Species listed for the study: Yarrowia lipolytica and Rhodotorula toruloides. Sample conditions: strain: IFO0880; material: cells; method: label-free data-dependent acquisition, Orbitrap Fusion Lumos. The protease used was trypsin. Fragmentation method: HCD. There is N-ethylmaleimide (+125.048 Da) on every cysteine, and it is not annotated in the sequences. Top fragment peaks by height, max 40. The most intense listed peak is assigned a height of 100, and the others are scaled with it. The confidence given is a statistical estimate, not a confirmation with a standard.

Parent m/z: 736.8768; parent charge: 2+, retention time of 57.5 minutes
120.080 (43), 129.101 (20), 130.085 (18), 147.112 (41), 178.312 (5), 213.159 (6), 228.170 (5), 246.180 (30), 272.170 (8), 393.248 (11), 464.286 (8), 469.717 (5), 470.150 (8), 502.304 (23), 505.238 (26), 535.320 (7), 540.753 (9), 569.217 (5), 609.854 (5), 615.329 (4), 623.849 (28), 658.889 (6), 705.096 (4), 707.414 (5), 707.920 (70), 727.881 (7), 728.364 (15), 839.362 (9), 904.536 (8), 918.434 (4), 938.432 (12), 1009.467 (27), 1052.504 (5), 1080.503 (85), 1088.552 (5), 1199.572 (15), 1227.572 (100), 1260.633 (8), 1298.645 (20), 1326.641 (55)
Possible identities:
* [Gln->pyro-Glu]-QDQDVNRVAAFVK (prob. 99%)
Chemical formula: C64H101N19O21
Mass error: -2.0 ppm
Bond coverage: 9 of 12
Residues the ladder does not order: Q1-D2, Q3-D4, N6-R7
Interpreted peaks:
m/z 120.080: F immonium
m/z 129.101: y1-H2O
m/z 130.085: y1-NH3
m/z 147.112: y1
m/z 228.170: y2-H2O
m/z 246.180: y2
m/z 393.248: y3
m/z 464.286: y4
m/z 469.717: b8^2
m/z 470.150: b4
m/z 502.304: y9^2
m/z 505.238: b9^2
m/z 535.320: y5
m/z 540.753: b10^2
m/z 569.217: b5
m/z 615.329: y11-NH3^2
m/z 623.849: y11^2
m/z 728.364: precursor-NH3^2
m/z 839.362: b7
m/z 904.536: y8
m/z 938.432: b8
m/z 1009.467: b9
m/z 1052.504: a10
m/z 1080.503: b10
m/z 1199.572: a11
m/z 1227.572: b11
m/z 1298.645: a12
m/z 1326.641: b12